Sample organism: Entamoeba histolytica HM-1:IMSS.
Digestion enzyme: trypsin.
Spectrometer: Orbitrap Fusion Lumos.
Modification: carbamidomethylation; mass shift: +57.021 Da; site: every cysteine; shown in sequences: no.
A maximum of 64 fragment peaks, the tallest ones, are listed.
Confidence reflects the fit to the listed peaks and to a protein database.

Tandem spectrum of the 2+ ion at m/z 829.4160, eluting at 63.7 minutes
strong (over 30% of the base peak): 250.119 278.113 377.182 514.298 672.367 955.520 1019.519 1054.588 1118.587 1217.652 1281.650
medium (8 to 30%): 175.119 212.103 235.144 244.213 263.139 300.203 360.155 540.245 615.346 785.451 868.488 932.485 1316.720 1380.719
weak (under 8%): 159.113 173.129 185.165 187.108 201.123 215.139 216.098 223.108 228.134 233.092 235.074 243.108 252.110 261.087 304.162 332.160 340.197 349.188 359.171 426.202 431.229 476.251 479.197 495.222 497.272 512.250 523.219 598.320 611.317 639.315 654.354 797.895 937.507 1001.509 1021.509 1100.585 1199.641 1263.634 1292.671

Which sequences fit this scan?
NYVYVSM[Oxidation]IGTPLER
Certainty: almost certain, 99%

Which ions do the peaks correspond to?
b(3) 377.182 | a(2) 250.119 | b(2) 278.113 | y(11)-CH4SO 1217.652 | y(9) 1019.519 | y(9)-CH4SO 955.520 | y(11) 1281.650 | y(6) 672.367 | y(10) 1118.587 | y(4) 514.298 | y(10)-CH4SO 1054.588 | y(7) 785.451 | y(1) 175.119 | int(YV) 263.139 | y(12)-CH4SO 1316.720 | int(YV-CO) 235.144 | y(12) 1380.719 | b(4) 540.245 | y(8) 932.485 | y(5) 615.346 | y(8)-CH4SO 868.488 | b(3)-NH3 360.155 | y(4)-NH3 497.272 | b(3)-H2O 359.171 | int(VS-CO) 159.113 | a(3) 349.188 | y(2) 304.162 | y(5)-NH3 598.320 | int(VS) 187.108 | b(4)-NH3 523.219 | int(YVY) 426.202 | b(5) 639.315 | int(SM[Oxidation]) 235.074 | a(4) 512.250 | b(2)-NH3 261.087 | a(5) 611.317 | y(9)-H2O 1001.509 | y(11)-H2O 1263.634 | y(6)-H2O 654.354 | y(10)-H2O 1100.585

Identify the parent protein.
Vacuolar protein sorting 26 (EHI_162540, C4MAP0), residues 334 to 347; it is shared, with other genes numbering 1.

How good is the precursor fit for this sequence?
The expected m/z is 829.4163, making the error -0.4 ppm.

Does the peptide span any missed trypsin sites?
No site was missed.

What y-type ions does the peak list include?
y1, y2, y4, y5, y6, y7, y8, y9, y10, y11 and y12.